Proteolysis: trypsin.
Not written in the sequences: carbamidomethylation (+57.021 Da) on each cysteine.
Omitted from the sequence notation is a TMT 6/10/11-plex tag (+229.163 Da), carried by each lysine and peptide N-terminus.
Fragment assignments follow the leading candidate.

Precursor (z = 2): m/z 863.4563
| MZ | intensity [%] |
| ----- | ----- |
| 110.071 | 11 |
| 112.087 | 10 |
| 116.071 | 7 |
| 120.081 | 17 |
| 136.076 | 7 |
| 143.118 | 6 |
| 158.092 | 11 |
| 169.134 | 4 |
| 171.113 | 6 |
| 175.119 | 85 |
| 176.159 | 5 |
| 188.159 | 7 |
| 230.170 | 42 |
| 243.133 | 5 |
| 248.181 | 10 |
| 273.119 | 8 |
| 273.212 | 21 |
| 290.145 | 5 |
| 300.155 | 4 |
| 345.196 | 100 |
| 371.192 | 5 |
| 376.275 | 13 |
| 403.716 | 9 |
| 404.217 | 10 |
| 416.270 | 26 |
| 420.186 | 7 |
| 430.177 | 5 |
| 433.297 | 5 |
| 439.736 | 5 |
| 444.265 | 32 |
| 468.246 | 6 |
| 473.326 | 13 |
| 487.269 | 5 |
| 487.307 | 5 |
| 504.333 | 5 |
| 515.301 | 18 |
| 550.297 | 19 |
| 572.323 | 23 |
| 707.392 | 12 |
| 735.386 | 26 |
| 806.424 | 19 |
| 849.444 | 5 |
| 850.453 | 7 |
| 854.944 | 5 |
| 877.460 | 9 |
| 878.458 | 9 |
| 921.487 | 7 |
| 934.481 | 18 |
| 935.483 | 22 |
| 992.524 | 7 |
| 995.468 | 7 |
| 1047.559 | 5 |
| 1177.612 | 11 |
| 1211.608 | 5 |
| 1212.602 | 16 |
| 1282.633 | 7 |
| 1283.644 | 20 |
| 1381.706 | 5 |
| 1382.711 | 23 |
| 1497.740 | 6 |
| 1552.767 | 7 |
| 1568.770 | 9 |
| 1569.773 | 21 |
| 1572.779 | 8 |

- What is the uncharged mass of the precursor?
  1724.898 Da, from (m/z − 1.00728) × 2.

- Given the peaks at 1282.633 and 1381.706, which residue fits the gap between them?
  The interval measures 99.073 and matches valine (V), residue mass 99.068.

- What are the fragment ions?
  y1 +R (175.12), y2 +D (290.15), y4 +LF (550.30), y7 +GLE (849.44), y11 (1211.61), y12 +A (1282.63), y13 +V (1381.71), b1 +D (345.20), b2 +V (444.27), b3 +A (515.30), b4 +G (572.32), b5 +Y (735.39), b6 +A (806.42), b7 +A (877.46), b8 +G (934.48), b9 +L (1047.56), y1-NH3 (158.09), y2-NH3 (273.12), y3-NH3 (420.19), a2 (416.27), a3 (487.31), a5 (707.39), parent-NH3^2 (854.94), int. VA-CO (143.12), int. VA (171.11), int. LE (243.13), int. GLE (300.16), int. AGLE (371.19), imm. R-NH3 (112.09), imm. F (120.08), imm. Y (136.08), cleaved tag (230.17), b7 isotope (878.46)

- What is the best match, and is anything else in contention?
  DVAGYAAGLELFDR [near certain, 99%]

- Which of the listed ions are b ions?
  b1, b2, b3, b4, b5, b6, b7, b8 and b9.

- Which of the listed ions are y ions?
  y1, y2, y4, y7, y11, y12 and y13.

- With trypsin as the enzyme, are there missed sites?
  Zero missed sites.

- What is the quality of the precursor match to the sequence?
  Compared with the calculated m/z (863.4541), the error amounts to +2.6 ppm.